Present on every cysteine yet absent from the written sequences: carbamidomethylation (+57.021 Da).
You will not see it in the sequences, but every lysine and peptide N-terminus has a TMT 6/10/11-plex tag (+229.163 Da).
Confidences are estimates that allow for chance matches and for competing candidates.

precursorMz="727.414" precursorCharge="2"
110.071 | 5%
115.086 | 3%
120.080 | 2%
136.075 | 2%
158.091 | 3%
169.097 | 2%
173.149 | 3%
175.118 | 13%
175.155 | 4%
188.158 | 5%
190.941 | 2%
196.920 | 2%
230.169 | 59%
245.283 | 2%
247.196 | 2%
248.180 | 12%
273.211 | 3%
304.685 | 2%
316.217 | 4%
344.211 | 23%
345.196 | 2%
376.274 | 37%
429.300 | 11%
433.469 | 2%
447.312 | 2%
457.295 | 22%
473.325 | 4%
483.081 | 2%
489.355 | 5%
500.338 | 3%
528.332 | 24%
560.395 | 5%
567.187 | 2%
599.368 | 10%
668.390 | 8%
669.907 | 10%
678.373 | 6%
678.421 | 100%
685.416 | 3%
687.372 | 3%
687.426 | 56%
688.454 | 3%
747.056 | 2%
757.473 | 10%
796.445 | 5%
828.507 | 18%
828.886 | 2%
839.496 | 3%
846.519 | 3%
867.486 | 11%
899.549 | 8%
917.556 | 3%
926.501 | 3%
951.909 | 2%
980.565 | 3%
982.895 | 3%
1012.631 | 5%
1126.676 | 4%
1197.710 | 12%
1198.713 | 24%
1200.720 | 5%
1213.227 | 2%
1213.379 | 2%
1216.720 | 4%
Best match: NLAAS[Phospho]QALK - confident, 99%
PTMs: phosphorylation on S5
Formula: C55[13C]8H111N14[15N]2O20P
Calculated mass: 1452.8107 Da
Intensity explained: 61%
Protein: Uncharacterized protein (CHLRE_02g095149v5, A0A2K3E1X6)
Taxon: Chlamydomonas reinhardtii
Neutral mass: 1452.813 Da
Peaks accounted for: 678.421 is p-H3PO4++; 230.169 is cleaved tag; 376.274 is y1+; 528.332 is b3+; 344.211 is b1+; 457.295 is b2+; 828.507 is y6-H3PO4+; 867.486 is b7-H3PO4+; 429.300 is a2+; 757.473 is y5-H3PO4+; 599.368 is b4+; 899.549 is y7-H3PO4+; 668.390 is b5-H3PO4+; 1012.631 is y8-H3PO4+; 489.355 is y2+; 796.445 is b6-H3PO4+; 560.395 is y3+; 316.217 is a1+; 688.454 is y4+; 500.338 is a3+; 980.565 is b8-H3PO4+

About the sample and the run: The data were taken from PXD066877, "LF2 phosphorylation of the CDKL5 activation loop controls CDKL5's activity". The biological source of the sample is Chlamydomonas reinhardtii. Sample details: method: TMT 6-plex, Q Exactive Plus. The peptides result from digestion with trypsin. Fragmentation type: HCD.